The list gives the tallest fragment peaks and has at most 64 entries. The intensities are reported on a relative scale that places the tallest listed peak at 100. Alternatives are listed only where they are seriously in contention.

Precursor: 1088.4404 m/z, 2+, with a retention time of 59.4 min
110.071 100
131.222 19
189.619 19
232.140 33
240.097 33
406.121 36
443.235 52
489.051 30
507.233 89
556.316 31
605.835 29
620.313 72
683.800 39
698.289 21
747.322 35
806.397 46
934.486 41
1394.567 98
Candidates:
#1 [+144.1021]-SQM[+15.9949]LWQSSC[+45.9877]HVMQQQC[+45.9877] (prob. 0.90)
Modified residues: an iTRAQ 4-plex tag on the N-terminus, oxidation on M3, methylthio (MMTS) blocking on C9 and methylthio (MMTS) blocking on C16
Calculated monoisotopic mass: 2174.8620 Da
Error: +2.0 ppm
Bond coverage: 6 of 15
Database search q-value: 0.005
Fragment ions: 232.140 b1 +[+144.1021]-S | 507.233 b3 +QM[+15.9949] | 620.313 b4 +L | 806.397 b5 +W | 1394.567 b10 | 747.322 b11^2+ +V | 406.121 y3-H2O | 443.235 b3-CH4SO | 556.316 b4-CH4SO | 110.071 immonium H

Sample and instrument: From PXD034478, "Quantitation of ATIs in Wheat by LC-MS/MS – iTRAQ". Species in the dataset: Triticum aestivum and Triticum turgidum subsp. durum. The sample: material: wholemeal flour (grain); extract: total extractable protein (50% 1-propanol, Tris-HCl, DTT), tryptic peptides; itraq mix: control cultivar (114, 116) and ATI-silenced line (115, 117). The digestion used trypsin. Instrument: Q Exactive HF.